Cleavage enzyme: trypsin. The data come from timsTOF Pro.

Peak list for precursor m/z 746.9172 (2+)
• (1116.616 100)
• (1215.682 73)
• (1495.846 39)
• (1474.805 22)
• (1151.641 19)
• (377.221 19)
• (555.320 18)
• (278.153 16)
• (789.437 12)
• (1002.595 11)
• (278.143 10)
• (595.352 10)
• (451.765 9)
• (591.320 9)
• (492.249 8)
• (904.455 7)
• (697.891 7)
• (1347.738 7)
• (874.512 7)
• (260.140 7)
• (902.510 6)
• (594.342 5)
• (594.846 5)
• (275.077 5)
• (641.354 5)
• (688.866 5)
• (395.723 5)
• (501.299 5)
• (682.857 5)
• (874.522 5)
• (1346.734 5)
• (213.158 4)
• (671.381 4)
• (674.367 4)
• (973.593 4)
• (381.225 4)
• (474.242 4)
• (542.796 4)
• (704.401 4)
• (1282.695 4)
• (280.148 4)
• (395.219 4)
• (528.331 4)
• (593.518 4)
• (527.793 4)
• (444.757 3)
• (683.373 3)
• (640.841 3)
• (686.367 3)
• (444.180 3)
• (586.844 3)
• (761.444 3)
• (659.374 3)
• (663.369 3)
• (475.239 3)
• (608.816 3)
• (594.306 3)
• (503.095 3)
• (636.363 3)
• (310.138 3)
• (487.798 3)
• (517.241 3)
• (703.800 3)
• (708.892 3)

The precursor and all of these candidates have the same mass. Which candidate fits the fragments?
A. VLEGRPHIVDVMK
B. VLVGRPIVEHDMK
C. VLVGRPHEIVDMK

A (VLEGRPHIVDVMK).

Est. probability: 0.99
Explained peaks: 278.153 y2, 377.221 y3, 492.249 y4, 591.320 y5, 704.401 y6, 1151.641 y10, 640.841 y11^2, 213.158 b2, 555.320 b5, 789.437 b7, 395.219 b7^2, 902.510 b8, 451.765 b8^2, 501.299 b9^2, 1116.616 b10, 1215.682 b11, 1346.734 b12, 260.140 y2-H2O, 474.242 y4-H2O, 688.866 y12-NH3^2, 761.444 a7, 874.522 a8, 1347.738 b12 isotope